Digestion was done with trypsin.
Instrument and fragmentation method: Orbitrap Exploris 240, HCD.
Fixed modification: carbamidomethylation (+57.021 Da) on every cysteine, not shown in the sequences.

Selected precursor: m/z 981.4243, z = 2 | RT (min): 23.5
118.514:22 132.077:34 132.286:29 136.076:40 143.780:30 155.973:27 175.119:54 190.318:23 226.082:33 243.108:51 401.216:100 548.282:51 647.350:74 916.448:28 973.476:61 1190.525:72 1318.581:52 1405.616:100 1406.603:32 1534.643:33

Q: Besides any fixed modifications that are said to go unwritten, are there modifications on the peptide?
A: No, nothing to report.

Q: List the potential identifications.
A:
#1 NQGQESGAGCGPGDVFPER [firm, 99%]

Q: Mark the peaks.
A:
- y_1, 175.12
- b_2-NH3, 226.08
- b_2, 243.11
- y_3, 401.22
- y_4, 548.28
- y_5, 647.35
- y_8, 916.45
- y_9, 973.48
- y_11, 1190.53
- y_13, 1318.58
- y_14, 1405.62

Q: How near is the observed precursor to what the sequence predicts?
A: Calc. m/z 981.4240, error +0.4 ppm.

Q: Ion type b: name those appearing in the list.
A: b2.

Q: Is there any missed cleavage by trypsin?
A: No missed sites.

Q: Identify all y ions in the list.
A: y1, y3, y4, y5, y8, y9, y11, y13 and y14.